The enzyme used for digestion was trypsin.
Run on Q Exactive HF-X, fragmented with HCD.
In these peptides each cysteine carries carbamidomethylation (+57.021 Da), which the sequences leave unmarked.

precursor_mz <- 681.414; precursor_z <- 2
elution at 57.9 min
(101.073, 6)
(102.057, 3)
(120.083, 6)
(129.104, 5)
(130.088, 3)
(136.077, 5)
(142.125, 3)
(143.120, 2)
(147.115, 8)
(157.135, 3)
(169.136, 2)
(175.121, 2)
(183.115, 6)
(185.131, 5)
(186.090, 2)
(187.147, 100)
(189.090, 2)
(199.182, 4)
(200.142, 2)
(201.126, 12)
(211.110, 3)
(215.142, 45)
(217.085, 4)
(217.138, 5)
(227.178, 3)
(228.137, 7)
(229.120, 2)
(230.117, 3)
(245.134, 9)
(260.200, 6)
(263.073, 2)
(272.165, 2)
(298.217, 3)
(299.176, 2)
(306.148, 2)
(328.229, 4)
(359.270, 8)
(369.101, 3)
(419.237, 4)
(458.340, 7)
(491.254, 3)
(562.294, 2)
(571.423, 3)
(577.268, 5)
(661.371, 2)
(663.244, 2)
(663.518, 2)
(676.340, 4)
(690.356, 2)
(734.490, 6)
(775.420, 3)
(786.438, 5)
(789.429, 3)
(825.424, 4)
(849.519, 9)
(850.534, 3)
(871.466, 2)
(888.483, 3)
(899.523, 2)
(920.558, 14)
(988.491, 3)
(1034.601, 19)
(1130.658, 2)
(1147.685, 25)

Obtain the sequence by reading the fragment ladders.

A precursor at m/z 681.414 with charge 2+ means a neutral mass of 1360.813 Da.

y series, read from the C-terminus, starting from water plus a proton (19.018):
y1 147.115: +128.097 = K
y2 260.200: +113.085 = L/I
y3 359.270: +99.070 = V
y4 458.340: +99.070 = V
y5 571.423: +113.083 = L/I
y6 734.490: +163.067 = Y
y7 849.519: +115.029 = D
y8 920.558: +71.039 = A
y9 1034.601: +114.043 = N
y10 1147.685: +113.084 = L/I
Delta mass, final y ion to intact peptide (MH+): 214.14 = a mass that would fit L/I + T

b series, read from the N-terminus, beginning at a proton (1.007):
b2 215.142: +214.135 = a mass that would fit L/I + T
b3 328.229: +113.087 = L/I

So far the sequence reads <214.135>LNADYLVVLK, with masses in place of the unread parts. I and L are not distinguished.

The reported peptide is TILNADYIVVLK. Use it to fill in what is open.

214.135 Da is TI, whose residues add up to 214.132.
Calculated mass 1360.797 Da; observed 1360.813 Da.

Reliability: confident
Peak annotations: a2 = 187.147, b2 = 215.142, y10 = 1147.685, y9 = 1034.601, y8 = 920.558, y7 = 849.519, y1 = 147.115, y3 = 359.270, int LN = 228.137, y4 = 458.340, y6 = 734.490, y2 = 260.200, imm(Y) = 136.077, y1-H2O = 129.104, int IL-CO = 199.182, b3 = 328.229, y1-NH3 = 130.088, y5 = 571.423, int DYIV = 491.254, int IL = 227.178, int NA = 186.090, int LN-CO = 200.142, y10-NH3 = 1130.658, int LNA = 299.176